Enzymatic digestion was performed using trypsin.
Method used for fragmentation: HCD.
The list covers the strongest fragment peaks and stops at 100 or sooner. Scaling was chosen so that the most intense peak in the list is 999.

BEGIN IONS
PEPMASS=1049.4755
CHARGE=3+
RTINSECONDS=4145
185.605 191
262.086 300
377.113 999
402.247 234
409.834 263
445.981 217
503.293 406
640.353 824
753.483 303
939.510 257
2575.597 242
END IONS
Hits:
- M[Oxidation]NDLTYFVLAAETESDM[Oxidation]DEWIHTLNR (60%)
Fragment ions:
402.247 y3
503.293 y4
640.353 y5
939.510 y7
262.086 b2
377.113 b3